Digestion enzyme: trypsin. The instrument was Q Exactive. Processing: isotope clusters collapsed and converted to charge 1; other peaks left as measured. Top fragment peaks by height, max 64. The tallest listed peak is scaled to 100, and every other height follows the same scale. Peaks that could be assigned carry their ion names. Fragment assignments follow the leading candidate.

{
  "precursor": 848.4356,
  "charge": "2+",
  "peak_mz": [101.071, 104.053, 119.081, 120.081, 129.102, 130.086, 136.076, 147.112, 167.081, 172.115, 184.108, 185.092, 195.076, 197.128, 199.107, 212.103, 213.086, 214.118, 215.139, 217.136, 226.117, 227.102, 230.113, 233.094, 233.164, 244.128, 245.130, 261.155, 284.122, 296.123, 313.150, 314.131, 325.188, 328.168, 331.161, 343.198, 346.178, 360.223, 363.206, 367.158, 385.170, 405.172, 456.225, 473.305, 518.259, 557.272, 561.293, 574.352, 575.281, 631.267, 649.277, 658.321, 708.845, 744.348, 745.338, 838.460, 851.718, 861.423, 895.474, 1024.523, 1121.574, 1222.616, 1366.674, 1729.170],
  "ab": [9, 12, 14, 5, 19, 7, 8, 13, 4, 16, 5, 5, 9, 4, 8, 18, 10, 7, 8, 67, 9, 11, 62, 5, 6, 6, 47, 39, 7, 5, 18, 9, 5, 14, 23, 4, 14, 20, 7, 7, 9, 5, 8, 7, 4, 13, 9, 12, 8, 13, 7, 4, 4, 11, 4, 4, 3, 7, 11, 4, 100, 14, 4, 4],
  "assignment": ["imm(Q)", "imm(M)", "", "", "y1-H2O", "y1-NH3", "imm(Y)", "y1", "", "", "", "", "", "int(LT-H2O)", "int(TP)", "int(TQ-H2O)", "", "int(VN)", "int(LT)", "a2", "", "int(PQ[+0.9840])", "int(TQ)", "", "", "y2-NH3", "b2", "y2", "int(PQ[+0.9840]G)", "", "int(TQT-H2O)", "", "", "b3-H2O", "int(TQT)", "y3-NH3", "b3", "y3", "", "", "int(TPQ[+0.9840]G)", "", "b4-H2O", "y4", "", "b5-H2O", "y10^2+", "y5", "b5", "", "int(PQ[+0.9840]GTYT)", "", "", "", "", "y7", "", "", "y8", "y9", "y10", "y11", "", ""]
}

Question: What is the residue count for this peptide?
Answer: 15 residues long.

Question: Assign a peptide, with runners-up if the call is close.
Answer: MLTQTPQ[+0.9840]GTYTIVNK
Est. probability: 0.99